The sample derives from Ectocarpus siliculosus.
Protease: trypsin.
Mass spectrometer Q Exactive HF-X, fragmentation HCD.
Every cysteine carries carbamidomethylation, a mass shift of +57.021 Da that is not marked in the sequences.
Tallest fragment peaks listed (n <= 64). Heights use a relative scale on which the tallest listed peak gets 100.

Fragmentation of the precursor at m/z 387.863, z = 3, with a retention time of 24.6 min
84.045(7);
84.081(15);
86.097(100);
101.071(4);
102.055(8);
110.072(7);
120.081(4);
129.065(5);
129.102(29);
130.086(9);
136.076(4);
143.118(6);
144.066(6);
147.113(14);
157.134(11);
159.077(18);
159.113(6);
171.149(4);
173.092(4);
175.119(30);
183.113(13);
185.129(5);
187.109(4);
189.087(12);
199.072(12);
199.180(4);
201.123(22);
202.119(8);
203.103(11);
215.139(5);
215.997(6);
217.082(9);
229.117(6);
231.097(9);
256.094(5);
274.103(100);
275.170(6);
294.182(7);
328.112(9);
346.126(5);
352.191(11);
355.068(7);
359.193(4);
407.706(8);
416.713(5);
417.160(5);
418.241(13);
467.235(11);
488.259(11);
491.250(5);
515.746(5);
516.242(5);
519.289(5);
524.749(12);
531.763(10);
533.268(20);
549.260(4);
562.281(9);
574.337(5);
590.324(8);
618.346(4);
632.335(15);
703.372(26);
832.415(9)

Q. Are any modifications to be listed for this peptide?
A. None.

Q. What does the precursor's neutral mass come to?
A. The calculation (m/z − 1.00728) × 3 returns 1160.567 Da.

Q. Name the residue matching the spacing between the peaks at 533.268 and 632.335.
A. Gap 99.067: valine (V), residue mass 99.068.

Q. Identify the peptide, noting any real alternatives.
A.
1) LDTEAVDKDR (99%)

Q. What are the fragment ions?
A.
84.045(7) E-H2O immonium;
84.081(15) K-NH3 immonium;
86.097(100) L/I immonium;
101.071(4) n/a;
102.055(8) E immonium;
110.072(7) n/a;
120.081(4) n/a;
129.065(5) n/a;
129.102(29) n/a;
130.086(9) n/a;
136.076(4) n/a;
143.118(6) n/a;
144.066(6) n/a;
147.113(14) n/a;
157.134(11) n/a;
159.077(18) n/a;
159.113(6) n/a;
171.149(4) n/a;
173.092(4) n/a;
175.119(30) y1;
183.113(13) n/a;
185.129(5) n/a;
187.109(4) n/a;
189.087(12) n/a;
199.072(12) n/a;
199.180(4) n/a;
201.123(22) a2;
202.119(8) n/a;
203.103(11) n/a;
215.139(5) n/a;
215.997(6) n/a;
217.082(9) n/a;
229.117(6) b2;
231.097(9) n/a;
256.094(5) n/a;
274.103(100) n/a;
275.170(6) n/a;
294.182(7) n/a;
328.112(9) internal-DTE-H2O;
346.126(5) internal-DTE;
352.191(11) y6(2+);
355.068(7) n/a;
359.193(4) n/a;
407.706(8) y7-H2O(2+);
416.713(5) y7(2+);
417.160(5) internal-DTEA;
418.241(13) y3;
467.235(11) y8(2+);
488.259(11) n/a;
491.250(5) n/a;
515.746(5) y9-H2O(2+);
516.242(5) y4-NH3;
519.289(5) n/a;
524.749(12) y9(2+);
531.763(10) n/a;
533.268(20) y4;
549.260(4) n/a;
562.281(9) n/a;
574.337(5) n/a;
590.324(8) n/a;
618.346(4) n/a;
632.335(15) y5;
703.372(26) y6;
832.415(9) y7

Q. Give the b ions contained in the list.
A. b2.

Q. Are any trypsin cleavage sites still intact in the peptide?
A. The enzyme failed to cut after K8, giving a count of 1.

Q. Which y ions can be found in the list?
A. y1, y3, y4, y5, y6, y7, y8 and y9.

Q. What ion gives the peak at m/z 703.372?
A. m/z 703.372 is identified as y6, representing the last 6 residues (AVDKDR), charge 1+.